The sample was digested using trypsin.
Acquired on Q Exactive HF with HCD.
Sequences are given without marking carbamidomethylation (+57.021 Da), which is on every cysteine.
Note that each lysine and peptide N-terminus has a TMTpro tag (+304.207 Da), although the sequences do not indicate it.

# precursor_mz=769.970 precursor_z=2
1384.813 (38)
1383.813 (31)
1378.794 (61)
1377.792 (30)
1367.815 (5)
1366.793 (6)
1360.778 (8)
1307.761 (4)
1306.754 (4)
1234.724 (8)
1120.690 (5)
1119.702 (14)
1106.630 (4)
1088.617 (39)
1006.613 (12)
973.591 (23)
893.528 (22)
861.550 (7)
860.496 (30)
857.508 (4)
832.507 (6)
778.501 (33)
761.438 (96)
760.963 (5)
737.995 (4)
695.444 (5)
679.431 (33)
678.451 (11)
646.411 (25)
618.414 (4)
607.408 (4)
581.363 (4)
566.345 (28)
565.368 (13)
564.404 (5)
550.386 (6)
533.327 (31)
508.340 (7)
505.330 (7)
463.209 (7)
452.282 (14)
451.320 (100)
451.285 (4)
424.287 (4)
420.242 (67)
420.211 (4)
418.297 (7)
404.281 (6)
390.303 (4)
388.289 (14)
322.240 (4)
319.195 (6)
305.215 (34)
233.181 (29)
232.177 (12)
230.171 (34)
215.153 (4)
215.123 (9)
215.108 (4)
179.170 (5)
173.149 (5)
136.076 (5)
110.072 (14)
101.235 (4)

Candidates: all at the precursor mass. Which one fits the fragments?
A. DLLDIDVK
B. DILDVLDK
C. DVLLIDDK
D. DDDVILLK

The answer is B. Looking at matched b and y ions, we get 11 for A, 13 for B, 6 for C and 5 for D.

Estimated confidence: 99%
Ions assigned:
305.215  intact tag
420.242  b1
451.320  y1
505.330  a2
533.327  b2
566.345  y2
618.414  a3
646.411  b3
679.431  y3
760.963  prec-H2O²⁺
761.438  b4
778.501  y4
893.528  y5
973.591  b6
1006.613  y6
1088.617  b7
1119.702  y7